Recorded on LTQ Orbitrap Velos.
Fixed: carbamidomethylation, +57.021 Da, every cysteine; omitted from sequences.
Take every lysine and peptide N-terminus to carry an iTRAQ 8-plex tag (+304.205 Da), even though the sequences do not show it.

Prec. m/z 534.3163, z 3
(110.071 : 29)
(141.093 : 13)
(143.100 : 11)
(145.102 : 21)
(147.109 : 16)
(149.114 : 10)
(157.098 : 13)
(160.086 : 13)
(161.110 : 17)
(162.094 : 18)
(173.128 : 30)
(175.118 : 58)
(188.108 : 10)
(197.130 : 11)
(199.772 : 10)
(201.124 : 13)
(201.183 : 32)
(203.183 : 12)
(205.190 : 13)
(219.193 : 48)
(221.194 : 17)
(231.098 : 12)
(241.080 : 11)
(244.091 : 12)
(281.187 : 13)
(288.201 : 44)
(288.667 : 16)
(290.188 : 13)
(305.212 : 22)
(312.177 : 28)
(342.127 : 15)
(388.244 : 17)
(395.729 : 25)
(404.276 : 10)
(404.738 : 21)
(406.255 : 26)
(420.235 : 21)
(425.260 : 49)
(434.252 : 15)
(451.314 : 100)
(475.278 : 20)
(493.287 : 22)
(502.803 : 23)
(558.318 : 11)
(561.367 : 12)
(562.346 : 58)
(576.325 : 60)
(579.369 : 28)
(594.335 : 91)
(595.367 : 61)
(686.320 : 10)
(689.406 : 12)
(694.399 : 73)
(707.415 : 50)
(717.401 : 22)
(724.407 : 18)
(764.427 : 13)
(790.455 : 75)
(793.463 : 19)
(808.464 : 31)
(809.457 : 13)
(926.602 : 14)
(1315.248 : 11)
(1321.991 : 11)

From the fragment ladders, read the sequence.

Precursor (3+) at m/z 534.3163: neutral mass 1599.927 Da.

y series read C-terminus first; origin at water plus a proton (19.018):
y1 451.314: +432.296 = K(+304.21)
y2 579.369: +128.055 = Q
y3 694.399: +115.030 = D
y4 793.463: +99.064 = V
Delta (MH+ - last y): 807.47 = an unread stretch

The b series goes from the N-terminus, and its starting value is a proton (1.007):
b1 406.255: +405.248 = T with the terminal +304.21
b2 493.287: +87.032 = S
b3 594.335: +101.048 = T
b4 707.415: +113.080 = L/I
b5 808.464: +101.049 = T

We match the spectrum to TSTLTVDQK, calculated mass 1599.929 Da. The ladders do not distinguish L from I.

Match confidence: 0.99
Marked peaks: 451.314: y1, 594.335: b3, 790.455: b5-H2O, 694.399: y3, 576.325: b3-H2O, 562.346: y2-NH3, 707.415: b4, 808.464: b5, 173.128: internal-TV-CO, 579.369: y2, 406.255: b1, 493.287: b2, 305.212: intact tag, 475.278: b2-H2O, 793.463: y4, 809.457: b5 isotope, 201.124: internal-TV, 290.188: y2++, 561.367: y2-H2O, 244.091: internal-DQ, 689.406: b4-H2O